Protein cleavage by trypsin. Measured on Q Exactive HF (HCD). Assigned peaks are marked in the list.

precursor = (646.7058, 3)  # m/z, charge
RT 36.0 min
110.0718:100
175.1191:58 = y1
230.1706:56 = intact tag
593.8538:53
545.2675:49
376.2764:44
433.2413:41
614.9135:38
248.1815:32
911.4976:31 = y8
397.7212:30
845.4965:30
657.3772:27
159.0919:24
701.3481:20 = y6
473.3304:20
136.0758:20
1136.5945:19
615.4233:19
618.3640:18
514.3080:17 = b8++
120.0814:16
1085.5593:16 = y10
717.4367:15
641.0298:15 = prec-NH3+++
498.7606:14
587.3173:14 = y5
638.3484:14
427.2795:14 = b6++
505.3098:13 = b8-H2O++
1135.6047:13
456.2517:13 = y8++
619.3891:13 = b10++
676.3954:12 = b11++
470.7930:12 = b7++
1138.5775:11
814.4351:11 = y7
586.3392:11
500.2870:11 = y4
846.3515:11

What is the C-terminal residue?
Residue: arginine (R).

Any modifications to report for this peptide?
Yes. Modification list: a TMT 6/10/11-plex tag on the N-terminus.

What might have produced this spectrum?
(tmt)-RIPSAVSSPLNSPLDR (confidence 99%)

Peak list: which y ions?
y1, y4, y5, y6, y7, y8 and y10.

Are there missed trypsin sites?
It contains 1, located after R1.